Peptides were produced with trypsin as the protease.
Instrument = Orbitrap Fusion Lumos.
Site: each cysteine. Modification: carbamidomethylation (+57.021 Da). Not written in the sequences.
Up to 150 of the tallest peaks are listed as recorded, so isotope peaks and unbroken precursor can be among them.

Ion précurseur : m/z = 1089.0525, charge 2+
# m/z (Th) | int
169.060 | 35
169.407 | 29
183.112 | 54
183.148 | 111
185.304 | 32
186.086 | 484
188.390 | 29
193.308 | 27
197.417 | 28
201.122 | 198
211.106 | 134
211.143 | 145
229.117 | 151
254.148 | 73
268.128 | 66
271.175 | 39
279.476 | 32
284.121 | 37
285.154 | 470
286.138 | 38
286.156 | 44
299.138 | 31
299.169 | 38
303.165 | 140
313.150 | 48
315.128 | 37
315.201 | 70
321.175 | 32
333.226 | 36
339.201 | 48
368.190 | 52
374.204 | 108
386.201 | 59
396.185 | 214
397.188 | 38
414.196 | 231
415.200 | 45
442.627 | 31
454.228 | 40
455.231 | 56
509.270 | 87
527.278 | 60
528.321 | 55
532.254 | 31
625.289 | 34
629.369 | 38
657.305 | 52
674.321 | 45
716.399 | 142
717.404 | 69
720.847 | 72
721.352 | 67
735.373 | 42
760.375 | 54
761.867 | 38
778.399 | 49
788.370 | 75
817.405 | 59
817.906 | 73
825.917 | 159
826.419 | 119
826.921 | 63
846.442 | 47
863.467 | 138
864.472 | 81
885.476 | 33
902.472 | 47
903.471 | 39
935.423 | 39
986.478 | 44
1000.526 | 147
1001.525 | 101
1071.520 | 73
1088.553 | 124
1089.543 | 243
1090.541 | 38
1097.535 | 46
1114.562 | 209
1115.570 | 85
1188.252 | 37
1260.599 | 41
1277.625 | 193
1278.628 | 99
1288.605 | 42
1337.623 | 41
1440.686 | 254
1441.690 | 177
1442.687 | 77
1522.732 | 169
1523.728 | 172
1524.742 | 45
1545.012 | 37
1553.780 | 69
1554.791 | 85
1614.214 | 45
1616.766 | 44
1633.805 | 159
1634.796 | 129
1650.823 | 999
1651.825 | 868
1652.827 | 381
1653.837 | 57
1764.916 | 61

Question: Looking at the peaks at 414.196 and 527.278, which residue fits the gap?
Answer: It works out to 113.082, which fits leucine or isoleucine (L/I) (residue mass 113.084).

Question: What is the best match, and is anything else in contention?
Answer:
1. EVGQIPIYYNHFSTGRPAK - very strong

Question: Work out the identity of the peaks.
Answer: 183.148 int. IP-CO; 186.086 int. GQ; 201.122 a(2); 211.106 b(2)-H2O; 211.143 int. IP; 229.117 b(2); 268.128 b(3)-H2O; 285.154 int. VGQ; 286.138 b(3); 286.156 int. VGQ+i; 299.169 int. GQI; 315.201 y(3); 339.201 int. QIP; 374.204 int. PIY; 386.201 a(4); 396.185 b(4)-H2O; 397.188 b(4)-H2O+i; 414.196 b(4); 415.200 b(4)+i; 509.270 b(5)-H2O; 527.278 b(5); 528.321 y(5); 629.369 y(6); 716.399 y(7); 717.404 y(7)+i; 720.847 y(12)²⁺; 721.352 y(12)²⁺+i; 788.370 int. PIYYNH; 817.405 y(14)-NH3²⁺; 817.906 y(14)-NH3²⁺+i; 825.917 y(14)²⁺; 826.419 y(14)²⁺+i; 826.921 y(14)²⁺+2i; 846.442 y(8)-NH3; 863.467 y(8); 864.472 y(8)+i; 1000.526 y(9); 1001.525 y(9)+i; 1097.535 y(10)-NH3; 1114.562 y(10); 1115.570 y(10)+i; 1260.599 y(11)-NH3; 1277.625 y(11); 1278.628 y(11)+i; 1440.686 y(12); 1441.690 y(12)+i; 1442.687 y(12)+2i; 1553.780 y(13); 1554.791 y(13)+i; 1633.805 y(14)-NH3; 1634.796 y(14)-NH3+i; 1650.823 y(14); 1651.825 y(14)+i; 1652.827 y(14)+2i; 1653.837 y(14)+3i